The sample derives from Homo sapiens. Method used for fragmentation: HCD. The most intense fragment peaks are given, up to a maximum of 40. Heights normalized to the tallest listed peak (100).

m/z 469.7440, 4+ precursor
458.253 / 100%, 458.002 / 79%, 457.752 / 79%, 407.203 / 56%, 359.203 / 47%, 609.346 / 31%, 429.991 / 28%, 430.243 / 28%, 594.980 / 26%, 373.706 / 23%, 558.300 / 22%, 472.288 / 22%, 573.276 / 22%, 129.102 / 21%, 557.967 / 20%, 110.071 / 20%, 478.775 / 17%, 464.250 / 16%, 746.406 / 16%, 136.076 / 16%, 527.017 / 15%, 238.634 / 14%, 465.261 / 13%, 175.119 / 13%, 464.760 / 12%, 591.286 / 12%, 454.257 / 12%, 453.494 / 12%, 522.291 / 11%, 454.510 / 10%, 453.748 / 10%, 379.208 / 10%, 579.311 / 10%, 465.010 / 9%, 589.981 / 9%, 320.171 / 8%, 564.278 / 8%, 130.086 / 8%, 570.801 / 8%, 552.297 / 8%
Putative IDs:
1. RYSPSQNSPIHHIPSR - confident, 99%
Mods: none; Elemental formula: C81H126N28O24; Calculated mass: 1874.9500 Da; Error: -1.6 ppm; Intensity explained: 41%; Cleavages seen: 12 of 15; Source protein: Bcl-2-associated transcription factor 1 (BCLAF1, Q9NYF8); Residues: 283-298; Neutral mass: 1874.947 Da; Residues the ladder does not order: R1-Y2, P4-S5, P14-S15
Labelled peaks: 110.071 H immonium; 136.076 Y immonium; 175.119 y1; 320.171 b2; 359.203 y3; 373.706 y6²⁺; 379.208 a3; 407.203 b3; 430.243 y7²⁺; 472.288 y4; 478.775 y8²⁺; 522.291 y9²⁺; 570.801 y10-NH3²⁺; 573.276 b5-H2O; 579.311 y10²⁺; 591.286 b5; 609.346 y5; 746.406 y6